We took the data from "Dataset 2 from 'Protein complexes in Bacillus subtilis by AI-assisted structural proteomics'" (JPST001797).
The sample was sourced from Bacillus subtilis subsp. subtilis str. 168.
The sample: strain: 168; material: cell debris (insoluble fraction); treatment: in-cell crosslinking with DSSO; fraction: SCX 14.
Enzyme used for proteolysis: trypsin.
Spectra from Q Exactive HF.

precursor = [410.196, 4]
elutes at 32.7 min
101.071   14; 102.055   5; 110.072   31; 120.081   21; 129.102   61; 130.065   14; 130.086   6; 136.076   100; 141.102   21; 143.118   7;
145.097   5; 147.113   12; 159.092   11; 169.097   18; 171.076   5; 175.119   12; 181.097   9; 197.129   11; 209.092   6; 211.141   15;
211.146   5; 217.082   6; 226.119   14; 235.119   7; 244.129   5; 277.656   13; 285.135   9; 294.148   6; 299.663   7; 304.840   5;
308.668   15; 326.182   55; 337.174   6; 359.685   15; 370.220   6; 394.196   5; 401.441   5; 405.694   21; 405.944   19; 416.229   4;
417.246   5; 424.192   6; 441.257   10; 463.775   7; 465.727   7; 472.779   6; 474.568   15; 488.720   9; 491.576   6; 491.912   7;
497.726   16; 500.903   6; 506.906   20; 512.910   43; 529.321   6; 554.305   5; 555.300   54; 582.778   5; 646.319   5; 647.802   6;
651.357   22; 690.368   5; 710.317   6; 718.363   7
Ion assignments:
147.113,y1+
294.148,y2+
710.317,y5+
424.192,y6++
497.726,y7++
582.778,y9++
474.568,y11+++
512.910,y12+++
217.082,b2+
129.102,y1-H2O+
130.086,y1-NH3+
416.229,y3-CH4SO+
646.319,y5-CH4SO+
465.727,y7-CH4SO++
488.720,y7-H2O++
394.196,p-CH4SO++++
405.694,p-H2O++++
102.055,imm. E
110.072,imm. H
120.081,imm. F
159.092,imm. W
405.944,p-H2O++++ 13C
Sequences that fit:
1. TDKEGIFHTEWM[+15.9949]K (99%)
Modifications: oxidation on M12; Monoisotopic mass: 1636.7555 Da; Backbone bonds with an ion: 8 of 12; Taxon: Bacillus subtilis; Neutral mass: 1636.755 Da